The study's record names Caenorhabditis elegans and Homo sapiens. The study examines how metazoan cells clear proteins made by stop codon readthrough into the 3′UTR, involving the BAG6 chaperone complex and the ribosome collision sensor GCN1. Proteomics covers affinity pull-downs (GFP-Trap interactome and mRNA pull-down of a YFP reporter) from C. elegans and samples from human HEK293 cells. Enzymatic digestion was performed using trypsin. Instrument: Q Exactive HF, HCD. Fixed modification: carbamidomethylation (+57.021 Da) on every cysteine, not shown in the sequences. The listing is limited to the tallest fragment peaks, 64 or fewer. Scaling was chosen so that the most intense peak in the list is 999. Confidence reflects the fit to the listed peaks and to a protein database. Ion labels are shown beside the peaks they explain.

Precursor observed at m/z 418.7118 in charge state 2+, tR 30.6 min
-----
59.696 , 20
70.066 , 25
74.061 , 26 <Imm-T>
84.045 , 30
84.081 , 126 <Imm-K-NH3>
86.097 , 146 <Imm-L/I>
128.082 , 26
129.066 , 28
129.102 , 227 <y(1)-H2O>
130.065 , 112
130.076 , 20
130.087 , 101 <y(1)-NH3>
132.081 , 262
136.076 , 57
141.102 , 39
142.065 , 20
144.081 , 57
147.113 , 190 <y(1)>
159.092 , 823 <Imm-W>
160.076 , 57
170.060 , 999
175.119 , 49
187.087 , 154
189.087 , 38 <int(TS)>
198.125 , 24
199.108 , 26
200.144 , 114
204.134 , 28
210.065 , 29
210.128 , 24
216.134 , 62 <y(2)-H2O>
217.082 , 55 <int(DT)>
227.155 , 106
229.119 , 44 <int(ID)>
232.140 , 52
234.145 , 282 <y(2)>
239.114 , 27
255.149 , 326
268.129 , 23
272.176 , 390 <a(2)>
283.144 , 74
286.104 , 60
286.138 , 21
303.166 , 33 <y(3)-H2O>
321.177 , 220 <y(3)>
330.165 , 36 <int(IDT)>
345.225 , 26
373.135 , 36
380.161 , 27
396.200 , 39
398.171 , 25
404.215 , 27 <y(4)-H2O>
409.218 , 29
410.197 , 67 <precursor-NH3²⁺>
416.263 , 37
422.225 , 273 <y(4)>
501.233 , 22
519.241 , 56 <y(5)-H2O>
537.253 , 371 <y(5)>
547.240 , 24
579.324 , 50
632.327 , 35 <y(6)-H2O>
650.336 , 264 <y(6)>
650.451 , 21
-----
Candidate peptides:
- WIDTSSK (confidence 0.99)
Formula: C37H57N9O13 | Theoretical neutral mass: 835.4076 Da | Explained intensity: 55% | Protein: Large ribosomal subunit protein uL3 (rpl-3, P50880) | Protein positions: 364-370 | Neutral mass: 835.409 Da | Residues the ladder does not order: none